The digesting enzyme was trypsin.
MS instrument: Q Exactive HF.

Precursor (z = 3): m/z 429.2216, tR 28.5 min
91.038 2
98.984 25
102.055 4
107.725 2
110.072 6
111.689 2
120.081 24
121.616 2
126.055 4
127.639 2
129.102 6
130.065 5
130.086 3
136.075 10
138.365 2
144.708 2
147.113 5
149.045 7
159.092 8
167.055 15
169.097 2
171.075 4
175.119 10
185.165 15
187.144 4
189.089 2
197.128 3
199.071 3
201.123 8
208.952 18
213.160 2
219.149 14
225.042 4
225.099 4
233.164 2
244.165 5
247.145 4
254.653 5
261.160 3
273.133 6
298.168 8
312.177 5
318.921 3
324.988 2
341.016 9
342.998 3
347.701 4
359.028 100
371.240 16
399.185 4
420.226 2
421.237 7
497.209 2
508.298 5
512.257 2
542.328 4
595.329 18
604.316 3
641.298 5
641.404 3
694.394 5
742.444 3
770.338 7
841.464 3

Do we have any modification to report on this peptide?
Nope.

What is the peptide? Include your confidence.
1. ESDIFVSHPVR | 99%

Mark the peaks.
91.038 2 ?
98.984 25 ?
102.055 4 a1
107.725 2 ?
110.072 6 Imm-H
111.689 2 ?
120.081 24 Imm-F
121.616 2 ?
126.055 4 ?
127.639 2 ?
129.102 6 ?
130.065 5 ?
130.086 3 ?
136.075 10 ?
138.365 2 ?
144.708 2 ?
147.113 5 ?
149.045 7 ?
159.092 8 ?
167.055 15 ?
169.097 2 ?
171.075 4 ?
175.119 10 y1
185.165 15 ?
187.144 4 ?
189.089 2 a2
197.128 3 ?
199.071 3 b2-18
201.123 8 ?
208.952 18 ?
213.160 2 ?
219.149 14 ?
225.042 4 ?
225.099 4 ?
233.164 2 ?
244.165 5 ?
247.145 4 ?
254.653 5 y4^2
261.160 3 ?
273.133 6 ?
298.168 8 y5^2
312.177 5 ?
318.921 3 ?
324.988 2 ?
341.016 9 ?
342.998 3 ?
347.701 4 y6^2
359.028 100 ?
371.240 16 y3
399.185 4 ?
420.226 2 ?
421.237 7 y7^2
497.209 2 ?
508.298 5 y4
512.257 2 ?
542.328 4 ?
595.329 18 y5
604.316 3 ?
641.298 5 ?
641.404 3 ?
694.394 5 y6
742.444 3 ?
770.338 7 ?
841.464 3 y7

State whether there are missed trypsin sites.
Missed cleavages: none.

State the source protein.
Uncharacterized protein (ASPBRDRAFT_129606, A0A1L9UDM2), residues 421 to 431.